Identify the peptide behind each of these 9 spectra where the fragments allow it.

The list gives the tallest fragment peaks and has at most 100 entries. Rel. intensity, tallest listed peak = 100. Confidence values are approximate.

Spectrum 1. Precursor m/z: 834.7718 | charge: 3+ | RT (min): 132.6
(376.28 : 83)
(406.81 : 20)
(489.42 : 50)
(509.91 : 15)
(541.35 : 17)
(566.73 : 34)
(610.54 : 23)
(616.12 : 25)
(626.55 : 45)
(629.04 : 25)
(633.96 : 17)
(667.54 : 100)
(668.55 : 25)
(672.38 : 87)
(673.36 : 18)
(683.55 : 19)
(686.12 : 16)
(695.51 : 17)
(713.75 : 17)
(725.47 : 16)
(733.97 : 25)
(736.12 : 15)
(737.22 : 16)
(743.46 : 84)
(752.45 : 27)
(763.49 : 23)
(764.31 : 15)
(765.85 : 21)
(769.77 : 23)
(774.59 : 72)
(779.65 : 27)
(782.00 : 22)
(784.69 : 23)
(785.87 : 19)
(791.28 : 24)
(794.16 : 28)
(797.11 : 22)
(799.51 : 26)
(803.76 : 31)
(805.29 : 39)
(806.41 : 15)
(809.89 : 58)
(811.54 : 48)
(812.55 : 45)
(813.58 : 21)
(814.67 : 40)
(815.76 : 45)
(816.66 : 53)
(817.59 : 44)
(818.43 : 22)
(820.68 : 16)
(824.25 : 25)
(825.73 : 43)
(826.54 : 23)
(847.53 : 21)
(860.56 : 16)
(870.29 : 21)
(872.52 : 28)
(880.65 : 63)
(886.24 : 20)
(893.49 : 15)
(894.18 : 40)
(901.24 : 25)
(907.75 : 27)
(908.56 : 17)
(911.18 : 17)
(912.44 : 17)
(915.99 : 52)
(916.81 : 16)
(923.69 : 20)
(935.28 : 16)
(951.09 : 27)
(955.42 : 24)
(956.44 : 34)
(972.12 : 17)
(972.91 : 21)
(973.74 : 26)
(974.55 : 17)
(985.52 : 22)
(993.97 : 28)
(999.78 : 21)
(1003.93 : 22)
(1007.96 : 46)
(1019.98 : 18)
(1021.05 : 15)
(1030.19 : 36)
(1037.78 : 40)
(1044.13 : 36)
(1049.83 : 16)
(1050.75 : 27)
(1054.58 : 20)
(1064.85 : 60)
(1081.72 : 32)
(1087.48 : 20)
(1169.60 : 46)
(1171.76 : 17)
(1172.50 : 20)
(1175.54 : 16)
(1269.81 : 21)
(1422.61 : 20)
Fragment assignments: 667.54 -> y9++ | 672.38 -> b4 | 743.46 -> b5 | 376.28 -> y1 | 774.59 -> y11++ | 880.65 -> y13++ | 915.99 -> y14++ | 489.42 -> y2 | 1169.60 -> b9 | 1007.96 -> b16++ | 812.55 -> y4 | 626.55 -> y3 | 1030.19 -> y16++ | 1081.72 -> y7 | 973.74 -> y15++ | 813.58 -> y4 13C | 1054.58 -> b8 | 406.81 -> y4++ | 673.36 -> b4 13C | 541.35 -> y7++
Call: [TMT6plex]-VDIDAPDVDVH[Oxidation]GPDWHLK[TMT6plex]
Confidence: 0.70
Competing matches: n/a

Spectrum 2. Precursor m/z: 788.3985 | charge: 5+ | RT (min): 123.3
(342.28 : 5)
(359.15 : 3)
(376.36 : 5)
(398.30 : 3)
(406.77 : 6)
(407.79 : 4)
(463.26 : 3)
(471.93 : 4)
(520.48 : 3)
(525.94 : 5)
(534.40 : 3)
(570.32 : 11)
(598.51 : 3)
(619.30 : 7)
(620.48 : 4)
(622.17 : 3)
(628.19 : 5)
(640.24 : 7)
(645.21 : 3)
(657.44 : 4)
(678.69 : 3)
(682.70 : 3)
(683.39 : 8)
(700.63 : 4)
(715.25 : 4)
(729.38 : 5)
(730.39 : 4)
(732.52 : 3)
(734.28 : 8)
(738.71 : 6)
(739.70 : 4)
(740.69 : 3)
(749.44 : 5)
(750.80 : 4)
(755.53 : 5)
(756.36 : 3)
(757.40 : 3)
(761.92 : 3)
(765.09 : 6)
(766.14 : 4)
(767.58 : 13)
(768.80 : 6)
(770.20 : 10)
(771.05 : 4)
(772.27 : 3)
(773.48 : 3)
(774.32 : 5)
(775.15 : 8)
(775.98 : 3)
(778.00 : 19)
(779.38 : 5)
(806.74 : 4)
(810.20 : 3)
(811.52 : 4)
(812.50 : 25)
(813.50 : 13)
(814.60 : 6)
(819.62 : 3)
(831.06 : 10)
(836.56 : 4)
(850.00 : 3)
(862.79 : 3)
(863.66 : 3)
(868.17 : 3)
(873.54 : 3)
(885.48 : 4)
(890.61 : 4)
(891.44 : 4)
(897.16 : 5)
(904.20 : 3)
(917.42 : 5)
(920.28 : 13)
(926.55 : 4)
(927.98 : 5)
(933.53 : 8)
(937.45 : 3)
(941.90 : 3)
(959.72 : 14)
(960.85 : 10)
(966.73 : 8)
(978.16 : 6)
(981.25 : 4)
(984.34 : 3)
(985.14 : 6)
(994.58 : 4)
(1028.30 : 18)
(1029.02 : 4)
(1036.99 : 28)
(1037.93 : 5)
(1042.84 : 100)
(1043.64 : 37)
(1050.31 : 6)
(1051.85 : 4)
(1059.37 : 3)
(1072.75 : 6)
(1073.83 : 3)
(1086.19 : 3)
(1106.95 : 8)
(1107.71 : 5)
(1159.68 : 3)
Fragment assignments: 1042.84 -> y22+++ | 812.50 -> b5 | 1028.30 -> y15++ | 920.28 -> y13++ | 570.32 -> b3 | 966.73 -> y20+++ | 683.39 -> b4 | 619.30 -> y5 | 620.48 -> y5 13C | 359.15 -> b1
Call: [TMT6plex]-EPNLEPMVEK[TMT6plex]QESENSC[Carbamidomethyl]NK[TMT6plex]EEEPVFTR isolated at M+1
Confidence: 0.98
Competing matches: n/a
Explained intensity: 29%
Organism: Homo sapiens
Stretches of unproven order: P2-N3, P6-M7, V8-E12, S13-E14, N15-E22, P23-R27

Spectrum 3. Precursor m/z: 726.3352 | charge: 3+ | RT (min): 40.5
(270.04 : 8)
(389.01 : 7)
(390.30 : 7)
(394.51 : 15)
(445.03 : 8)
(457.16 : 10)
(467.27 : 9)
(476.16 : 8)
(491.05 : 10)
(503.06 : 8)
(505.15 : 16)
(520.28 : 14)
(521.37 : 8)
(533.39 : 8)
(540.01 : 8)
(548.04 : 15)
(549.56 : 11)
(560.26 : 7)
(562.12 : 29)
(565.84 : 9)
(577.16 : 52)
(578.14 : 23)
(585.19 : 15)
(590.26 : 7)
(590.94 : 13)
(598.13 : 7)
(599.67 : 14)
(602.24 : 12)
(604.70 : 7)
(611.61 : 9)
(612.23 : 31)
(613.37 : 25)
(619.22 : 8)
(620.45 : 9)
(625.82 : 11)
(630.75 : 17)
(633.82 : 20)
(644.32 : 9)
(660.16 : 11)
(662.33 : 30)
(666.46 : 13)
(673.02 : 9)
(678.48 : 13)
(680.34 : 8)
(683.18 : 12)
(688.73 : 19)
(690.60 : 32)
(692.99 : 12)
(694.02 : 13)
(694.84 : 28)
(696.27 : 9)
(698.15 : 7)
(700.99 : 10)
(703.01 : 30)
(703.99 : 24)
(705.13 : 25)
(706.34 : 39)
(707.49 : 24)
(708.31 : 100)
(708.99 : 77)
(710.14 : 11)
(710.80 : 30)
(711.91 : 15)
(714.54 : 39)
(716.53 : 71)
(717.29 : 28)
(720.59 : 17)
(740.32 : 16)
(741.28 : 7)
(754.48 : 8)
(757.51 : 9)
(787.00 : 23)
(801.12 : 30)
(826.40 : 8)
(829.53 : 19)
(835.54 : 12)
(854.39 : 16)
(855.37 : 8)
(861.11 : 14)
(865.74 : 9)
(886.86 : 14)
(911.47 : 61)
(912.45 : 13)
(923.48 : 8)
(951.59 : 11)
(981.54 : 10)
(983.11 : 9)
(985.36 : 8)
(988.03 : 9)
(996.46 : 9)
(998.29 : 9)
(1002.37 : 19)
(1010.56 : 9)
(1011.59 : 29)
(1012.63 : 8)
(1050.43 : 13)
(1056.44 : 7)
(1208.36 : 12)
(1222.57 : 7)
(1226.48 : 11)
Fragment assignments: 911.47 -> y11 | 577.16 -> y7 | 690.60 -> b15++ | 662.33 -> b14++ | 801.12 -> b17++ | 578.14 -> y7 13C | 633.82 -> b13++ | 829.53 -> b18++ | 720.59 -> precursor-H2O+++ | 740.32 -> y8 | 854.39 -> y10 | 585.19 -> y15++ | 520.28 -> y6 | 912.45 -> y11 13C | 951.59 -> b8 | 1226.48 -> y16 | 998.29 -> y12 | 644.32 -> b5 | 533.39 -> b10++ | 855.37 -> y10 13C | 923.48 -> a8 | 476.16 -> b8++ | 590.26 -> b12++ | 604.70 -> y16-H2O++ | 741.28 -> y8 13C | 560.26 -> y7-NH3
Call: [TMT6plex]-RGGSGGSYGGGGSGGGYGGGSGSR
Confidence: 0.99
Competing matches: n/a
Explained intensity: 27%
Organism: Homo sapiens
Stretches of unproven order: R1-G5, G6-Y8, G19-R24

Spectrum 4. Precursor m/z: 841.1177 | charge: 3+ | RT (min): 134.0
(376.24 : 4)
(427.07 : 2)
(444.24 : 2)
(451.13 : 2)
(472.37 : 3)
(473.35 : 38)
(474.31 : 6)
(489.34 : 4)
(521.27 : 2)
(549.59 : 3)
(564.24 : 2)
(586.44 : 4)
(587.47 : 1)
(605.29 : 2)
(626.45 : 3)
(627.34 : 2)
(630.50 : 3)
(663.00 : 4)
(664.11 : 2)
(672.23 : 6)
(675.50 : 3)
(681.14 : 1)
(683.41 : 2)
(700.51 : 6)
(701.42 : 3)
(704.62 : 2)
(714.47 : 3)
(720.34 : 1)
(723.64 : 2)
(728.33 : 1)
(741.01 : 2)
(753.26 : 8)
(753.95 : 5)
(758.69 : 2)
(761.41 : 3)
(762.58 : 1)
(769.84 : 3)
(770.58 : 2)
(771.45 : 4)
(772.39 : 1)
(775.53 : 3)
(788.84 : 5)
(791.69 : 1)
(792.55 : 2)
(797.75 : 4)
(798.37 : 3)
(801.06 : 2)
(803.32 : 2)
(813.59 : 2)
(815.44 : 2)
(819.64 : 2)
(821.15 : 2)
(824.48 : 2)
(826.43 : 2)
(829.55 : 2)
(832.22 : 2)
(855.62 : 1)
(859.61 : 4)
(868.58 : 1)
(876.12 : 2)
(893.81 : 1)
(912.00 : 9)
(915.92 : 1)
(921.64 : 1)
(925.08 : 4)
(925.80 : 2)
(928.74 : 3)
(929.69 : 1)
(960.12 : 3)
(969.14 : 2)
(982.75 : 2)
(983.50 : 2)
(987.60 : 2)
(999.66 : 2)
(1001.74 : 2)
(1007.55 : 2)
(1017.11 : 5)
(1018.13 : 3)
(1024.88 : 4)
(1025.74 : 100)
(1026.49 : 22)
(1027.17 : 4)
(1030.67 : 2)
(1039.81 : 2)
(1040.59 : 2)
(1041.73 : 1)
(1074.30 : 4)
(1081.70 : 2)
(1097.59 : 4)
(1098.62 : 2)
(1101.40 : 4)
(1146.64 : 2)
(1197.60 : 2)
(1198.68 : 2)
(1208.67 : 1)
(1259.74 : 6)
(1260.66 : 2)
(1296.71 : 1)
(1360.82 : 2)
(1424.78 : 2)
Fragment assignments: 753.26 -> b5-H2O | 1017.11 -> b16++ | 663.00 -> y9++ | 771.45 -> b5 | 376.24 -> y1 | 489.34 -> y2 | 1097.59 -> y7 | 626.45 -> y3 | 769.84 -> y11++ | 983.50 -> b7 | 1197.60 -> b9 | 444.24 -> b2 | 1098.62 -> y7 13C | 627.34 -> y3 13C | 772.39 -> b5 13C
Call: [TMT6plex]-VDIDVPDVDVQGP[Oxidation]DWHLK[TMT6plex]
Confidence: 0.35
Competing matches: [TMT6plex]-VDIDVPDVDVQGPDW[Oxidation]HLK[TMT6plex], probability 0.35
The fragments leave the site open.

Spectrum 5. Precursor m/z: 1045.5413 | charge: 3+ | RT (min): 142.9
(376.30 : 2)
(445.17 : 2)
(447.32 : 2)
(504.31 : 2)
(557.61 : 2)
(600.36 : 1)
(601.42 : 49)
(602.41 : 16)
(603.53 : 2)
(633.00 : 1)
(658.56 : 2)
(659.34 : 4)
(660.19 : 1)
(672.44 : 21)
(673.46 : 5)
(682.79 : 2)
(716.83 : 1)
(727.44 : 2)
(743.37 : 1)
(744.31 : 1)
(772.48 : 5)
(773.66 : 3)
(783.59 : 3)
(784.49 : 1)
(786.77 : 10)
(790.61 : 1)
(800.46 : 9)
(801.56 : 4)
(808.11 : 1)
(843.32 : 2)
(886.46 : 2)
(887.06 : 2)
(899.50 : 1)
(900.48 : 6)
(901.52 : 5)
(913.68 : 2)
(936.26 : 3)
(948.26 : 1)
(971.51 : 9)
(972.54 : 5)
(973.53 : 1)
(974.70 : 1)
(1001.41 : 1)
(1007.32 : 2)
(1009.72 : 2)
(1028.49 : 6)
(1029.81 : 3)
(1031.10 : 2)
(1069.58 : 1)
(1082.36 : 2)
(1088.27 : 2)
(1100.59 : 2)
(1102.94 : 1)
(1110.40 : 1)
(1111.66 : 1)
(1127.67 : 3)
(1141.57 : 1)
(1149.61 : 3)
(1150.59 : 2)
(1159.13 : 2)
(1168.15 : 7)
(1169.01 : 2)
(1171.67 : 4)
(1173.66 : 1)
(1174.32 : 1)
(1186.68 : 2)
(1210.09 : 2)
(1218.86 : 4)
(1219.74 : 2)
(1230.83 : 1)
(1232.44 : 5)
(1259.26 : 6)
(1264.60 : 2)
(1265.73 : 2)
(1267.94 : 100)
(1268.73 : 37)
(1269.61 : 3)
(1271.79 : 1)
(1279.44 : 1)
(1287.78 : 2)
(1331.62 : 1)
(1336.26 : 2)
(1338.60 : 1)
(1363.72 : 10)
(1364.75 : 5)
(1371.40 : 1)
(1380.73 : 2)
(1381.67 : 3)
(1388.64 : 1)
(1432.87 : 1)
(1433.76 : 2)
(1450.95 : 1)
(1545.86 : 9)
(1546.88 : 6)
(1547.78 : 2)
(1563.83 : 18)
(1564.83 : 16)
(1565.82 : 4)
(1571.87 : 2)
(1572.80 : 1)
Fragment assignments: 1267.94 -> b21++ | 601.42 -> y4 | 672.44 -> y5 | 1563.83 -> b12 | 602.41 -> y4 13C | 1564.83 -> b12 13C | 1363.72 -> b10 | 786.77 -> y13++ | 800.46 -> y6 | 1545.86 -> b12-H2O | 1168.15 -> b19++ | 1028.49 -> y8 | 1546.88 -> b12-H2O 13C | 1364.75 -> b10 13C | 673.46 -> y5 13C | 801.56 -> y6 13C | 1218.86 -> b21-H3PO4++ | 936.26 -> y16++ | 1149.61 -> b8 | 1127.67 -> y9 | 1264.60 -> b9 | 727.44 -> b5-H3PO4 | 913.68 -> y7 | 376.30 -> y1 | 1150.59 -> b8 13C
Call: [TMT6plex]-VEVTS[Phospho]PNLDVSLPSMEVDIQAPGAK[TMT6plex]
Confidence: 0.90
Competing matches: n/a
Explained intensity: 61%
Organism: Homo sapiens
Stretches of unproven order: V1-L8, S11-L12, P13-E16, P22-A24

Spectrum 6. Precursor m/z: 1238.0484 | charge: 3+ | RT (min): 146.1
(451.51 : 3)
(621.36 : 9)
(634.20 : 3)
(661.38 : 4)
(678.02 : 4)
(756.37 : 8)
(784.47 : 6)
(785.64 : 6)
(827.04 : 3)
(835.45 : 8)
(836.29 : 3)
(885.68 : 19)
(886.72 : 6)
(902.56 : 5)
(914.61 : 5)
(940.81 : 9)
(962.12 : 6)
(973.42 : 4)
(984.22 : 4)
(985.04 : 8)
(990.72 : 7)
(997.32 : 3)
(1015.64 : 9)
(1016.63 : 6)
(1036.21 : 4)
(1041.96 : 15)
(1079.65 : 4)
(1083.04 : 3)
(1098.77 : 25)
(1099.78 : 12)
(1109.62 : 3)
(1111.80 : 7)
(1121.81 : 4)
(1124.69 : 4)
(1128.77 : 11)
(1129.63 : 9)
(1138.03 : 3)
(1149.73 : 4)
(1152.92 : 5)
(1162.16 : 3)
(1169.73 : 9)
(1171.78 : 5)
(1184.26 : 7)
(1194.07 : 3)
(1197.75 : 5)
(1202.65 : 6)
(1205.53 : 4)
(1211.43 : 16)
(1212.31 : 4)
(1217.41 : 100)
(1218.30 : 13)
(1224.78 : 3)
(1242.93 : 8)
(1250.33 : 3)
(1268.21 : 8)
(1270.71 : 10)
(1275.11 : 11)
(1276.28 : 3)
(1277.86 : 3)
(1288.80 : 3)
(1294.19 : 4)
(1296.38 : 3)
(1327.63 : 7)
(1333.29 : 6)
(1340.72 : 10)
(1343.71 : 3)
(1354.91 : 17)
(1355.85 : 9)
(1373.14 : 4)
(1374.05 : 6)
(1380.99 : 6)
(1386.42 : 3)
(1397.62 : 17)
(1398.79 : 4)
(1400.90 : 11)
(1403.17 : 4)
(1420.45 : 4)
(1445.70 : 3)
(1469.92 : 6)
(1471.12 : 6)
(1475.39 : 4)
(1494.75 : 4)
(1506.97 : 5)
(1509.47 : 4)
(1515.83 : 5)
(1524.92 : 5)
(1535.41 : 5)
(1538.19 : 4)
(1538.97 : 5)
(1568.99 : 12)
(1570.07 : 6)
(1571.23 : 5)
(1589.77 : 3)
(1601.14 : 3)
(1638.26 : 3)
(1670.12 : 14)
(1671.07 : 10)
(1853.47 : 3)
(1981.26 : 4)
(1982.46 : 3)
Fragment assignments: 1354.91 -> b10 | 1670.12 -> b13 | 1568.99 -> b12 | 1128.77 -> b8 | 1671.07 -> b13 13C | 1129.63 -> b8 13C | 1355.85 -> b10 13C | 940.81 -> b15++ | 1015.64 -> b7 | 1471.12 -> b11 13C | 1570.07 -> b12 13C | 1469.92 -> b11 | 1016.63 -> b7 13C | 1506.97 -> b27++ | 902.56 -> b6 | 984.22 -> b16++ | 1121.81 -> y20++ | 973.42 -> y17++ | 1224.78 -> b9-NH3
Call: [TMT6plex]-SENVQDLLLLDVTPLSLGIETAGGVM[Oxidation]TPLIK[TMT6plex] isolated at M+1
Confidence: 0.55
Competing matches: n/a

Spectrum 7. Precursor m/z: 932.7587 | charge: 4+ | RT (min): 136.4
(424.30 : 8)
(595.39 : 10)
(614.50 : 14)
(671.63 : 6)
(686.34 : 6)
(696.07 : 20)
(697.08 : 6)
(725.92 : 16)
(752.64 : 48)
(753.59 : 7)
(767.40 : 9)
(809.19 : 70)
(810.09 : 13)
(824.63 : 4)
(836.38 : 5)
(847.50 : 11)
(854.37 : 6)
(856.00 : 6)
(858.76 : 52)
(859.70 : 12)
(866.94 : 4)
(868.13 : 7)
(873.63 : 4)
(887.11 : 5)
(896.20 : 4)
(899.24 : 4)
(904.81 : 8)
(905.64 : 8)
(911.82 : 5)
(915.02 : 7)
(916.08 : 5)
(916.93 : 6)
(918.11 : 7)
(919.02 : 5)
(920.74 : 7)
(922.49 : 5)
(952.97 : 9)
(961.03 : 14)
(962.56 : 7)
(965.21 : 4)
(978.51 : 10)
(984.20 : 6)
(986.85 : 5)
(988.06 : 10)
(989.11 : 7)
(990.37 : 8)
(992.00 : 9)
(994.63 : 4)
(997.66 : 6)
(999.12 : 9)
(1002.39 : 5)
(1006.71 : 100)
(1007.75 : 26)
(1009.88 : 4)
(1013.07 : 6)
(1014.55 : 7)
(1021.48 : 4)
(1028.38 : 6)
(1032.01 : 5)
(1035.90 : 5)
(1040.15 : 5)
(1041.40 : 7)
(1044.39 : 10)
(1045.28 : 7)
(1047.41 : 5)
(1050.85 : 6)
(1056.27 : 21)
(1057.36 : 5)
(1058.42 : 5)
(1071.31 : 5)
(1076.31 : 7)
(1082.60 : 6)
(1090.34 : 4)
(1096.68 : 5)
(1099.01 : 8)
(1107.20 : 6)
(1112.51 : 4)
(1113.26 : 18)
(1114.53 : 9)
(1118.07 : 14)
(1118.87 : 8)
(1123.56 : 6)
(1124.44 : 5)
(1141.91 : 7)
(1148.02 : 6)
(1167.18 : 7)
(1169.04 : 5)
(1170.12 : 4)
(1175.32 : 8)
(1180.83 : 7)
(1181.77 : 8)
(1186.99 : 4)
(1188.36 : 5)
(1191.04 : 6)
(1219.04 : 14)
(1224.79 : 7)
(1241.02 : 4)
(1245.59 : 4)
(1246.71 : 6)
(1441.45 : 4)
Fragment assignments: 1006.71 -> y15++ | 809.19 -> b10++ | 858.76 -> b11++ | 752.64 -> b9++ | 1056.27 -> y16++ | 696.07 -> b8++ | 725.92 -> y10++ | 1118.07 -> y25+++ | 961.03 -> y23+++ | 614.50 -> b7++ | 847.50 -> b3 | 595.39 -> y4 | 767.40 -> y6
Call: [TMT6plex]-FK[TMT6plex]LPPGEYILVPSTFEPNK[TMT6plex]DGDFC[Carbamidomethyl]IR isolated at M+1
Confidence: 0.85
Competing matches: n/a
Explained intensity: 41%
Organism: Homo sapiens
Stretches of unproven order: K2-L3, P4-E7, P12-E16, P17-D20, G21-D22, F23-R26

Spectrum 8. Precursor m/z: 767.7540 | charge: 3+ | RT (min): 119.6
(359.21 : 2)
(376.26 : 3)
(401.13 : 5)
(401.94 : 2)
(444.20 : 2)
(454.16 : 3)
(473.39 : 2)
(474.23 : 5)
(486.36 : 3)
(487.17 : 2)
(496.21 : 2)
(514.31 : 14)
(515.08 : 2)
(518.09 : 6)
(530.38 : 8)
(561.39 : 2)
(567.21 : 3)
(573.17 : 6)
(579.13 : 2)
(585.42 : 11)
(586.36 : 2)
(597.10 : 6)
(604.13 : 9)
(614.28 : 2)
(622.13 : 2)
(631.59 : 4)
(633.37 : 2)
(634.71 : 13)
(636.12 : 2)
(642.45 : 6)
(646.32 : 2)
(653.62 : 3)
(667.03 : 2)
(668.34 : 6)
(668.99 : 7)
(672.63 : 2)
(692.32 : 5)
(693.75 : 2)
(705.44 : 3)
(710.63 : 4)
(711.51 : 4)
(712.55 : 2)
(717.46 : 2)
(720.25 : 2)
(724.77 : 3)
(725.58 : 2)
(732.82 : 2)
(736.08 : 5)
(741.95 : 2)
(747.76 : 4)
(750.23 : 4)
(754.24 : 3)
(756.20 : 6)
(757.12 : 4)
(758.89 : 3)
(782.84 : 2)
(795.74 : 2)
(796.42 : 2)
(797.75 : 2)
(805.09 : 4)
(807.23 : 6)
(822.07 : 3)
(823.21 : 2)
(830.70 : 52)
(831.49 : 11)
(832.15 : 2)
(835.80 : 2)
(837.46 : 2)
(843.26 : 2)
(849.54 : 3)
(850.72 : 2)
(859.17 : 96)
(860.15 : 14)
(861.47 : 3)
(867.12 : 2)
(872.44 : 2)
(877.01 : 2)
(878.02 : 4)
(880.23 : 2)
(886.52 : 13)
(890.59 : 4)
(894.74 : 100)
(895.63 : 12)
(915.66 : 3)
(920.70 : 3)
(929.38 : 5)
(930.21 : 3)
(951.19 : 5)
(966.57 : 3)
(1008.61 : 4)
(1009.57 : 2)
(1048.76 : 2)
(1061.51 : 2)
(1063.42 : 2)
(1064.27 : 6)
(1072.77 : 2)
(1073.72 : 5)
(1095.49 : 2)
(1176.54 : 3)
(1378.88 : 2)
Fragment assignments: 894.74 -> y13++ | 859.17 -> y12++ | 830.70 -> y11++ | 514.31 -> b5 | 886.52 -> b15++ | 634.71 -> y14+++ or b13++ | 585.42 -> b6 | 604.13 -> y7++ | 530.38 -> y3 | 642.45 -> b7 | 401.13 -> b4 | 951.19 -> y14++ | 1008.61 -> y15++ | 376.26 -> y1 | 966.57 -> b10 | 1095.49 -> b11 | 586.36 -> b6 13C
Call: GDLDIAGPNLEGDFK[TMT6plex]GPK[TMT6plex]
Confidence: 0.99
Competing matches: n/a
Explained intensity: 55%
Organism: Homo sapiens
Stretches of unproven order: G1-L3, P8-L10, G12-K15, G16-P17

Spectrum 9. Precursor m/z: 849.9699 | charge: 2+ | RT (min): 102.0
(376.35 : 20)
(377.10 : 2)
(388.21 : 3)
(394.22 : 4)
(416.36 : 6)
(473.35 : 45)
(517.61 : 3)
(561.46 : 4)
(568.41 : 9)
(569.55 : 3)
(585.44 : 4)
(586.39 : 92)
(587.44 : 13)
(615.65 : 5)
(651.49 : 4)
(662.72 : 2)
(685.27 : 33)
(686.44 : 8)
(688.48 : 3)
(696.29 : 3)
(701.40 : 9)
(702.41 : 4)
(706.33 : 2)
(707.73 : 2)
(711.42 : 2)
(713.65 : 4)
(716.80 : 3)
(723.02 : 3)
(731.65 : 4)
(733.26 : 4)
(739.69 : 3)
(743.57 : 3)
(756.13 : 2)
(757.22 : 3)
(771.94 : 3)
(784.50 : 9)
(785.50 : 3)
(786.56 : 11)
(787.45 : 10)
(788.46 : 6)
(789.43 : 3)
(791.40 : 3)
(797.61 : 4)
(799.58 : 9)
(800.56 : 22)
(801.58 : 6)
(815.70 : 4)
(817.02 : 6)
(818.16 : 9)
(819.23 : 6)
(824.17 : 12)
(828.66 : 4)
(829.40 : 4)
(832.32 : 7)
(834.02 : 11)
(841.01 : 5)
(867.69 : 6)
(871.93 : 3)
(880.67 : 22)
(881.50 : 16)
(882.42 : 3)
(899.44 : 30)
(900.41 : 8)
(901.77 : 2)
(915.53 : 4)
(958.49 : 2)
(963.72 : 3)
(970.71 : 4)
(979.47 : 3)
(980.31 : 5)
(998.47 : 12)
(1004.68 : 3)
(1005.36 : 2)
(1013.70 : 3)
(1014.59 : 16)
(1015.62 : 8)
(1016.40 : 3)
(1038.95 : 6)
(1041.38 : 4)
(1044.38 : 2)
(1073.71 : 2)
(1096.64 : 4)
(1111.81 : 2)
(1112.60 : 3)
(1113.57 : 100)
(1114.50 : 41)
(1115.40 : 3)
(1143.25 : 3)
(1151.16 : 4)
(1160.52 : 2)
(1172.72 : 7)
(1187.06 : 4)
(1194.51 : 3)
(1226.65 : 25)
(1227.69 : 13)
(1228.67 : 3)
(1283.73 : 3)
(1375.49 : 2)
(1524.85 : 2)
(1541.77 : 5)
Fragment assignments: 1113.57 -> b9 | 586.39 -> y3 | 473.35 -> y2 | 1114.50 -> b9 13C | 685.27 -> b5 | 899.44 -> b7 | 1226.65 -> b10 or y9 | 800.56 -> y5 | 376.35 -> y1 | 1014.59 -> y7 | 587.44 -> y3 13C | 998.47 -> b8 | 568.41 -> y3-H2O | 784.50 -> b6 | 701.40 -> y4 | 686.44 -> b5 13C | 900.41 -> b7 13C | 1015.62 -> y7 13C | 801.58 -> y5 13C | 416.36 -> b2 | 702.41 -> y4 13C | 915.53 -> y6 | 785.50 -> b6 13C | 388.21 -> a2 | 569.55 -> y3-H2O 13C | 1283.73 -> y10 | 1112.60 -> y8-NH3
Call: [TMT6plex]-GEGPDVDVN[Deamidated]LPK[TMT6plex]
Confidence: 0.99
Competing matches: n/a
Explained intensity: 61%
Organism: Homo sapiens
Stretches of unproven order: G1-E2, G3-D5

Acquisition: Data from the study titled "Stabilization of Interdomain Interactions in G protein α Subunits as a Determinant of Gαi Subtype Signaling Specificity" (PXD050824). Organism: Homo sapiens. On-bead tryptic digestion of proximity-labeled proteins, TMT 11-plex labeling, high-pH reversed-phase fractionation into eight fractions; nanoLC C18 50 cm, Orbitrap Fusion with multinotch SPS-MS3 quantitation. Digest: trypsin. Mass spectrometer: Orbitrap Fusion. Fragmentation method: CID. Fragment masses are of low resolution, good to about 0.5 m/z.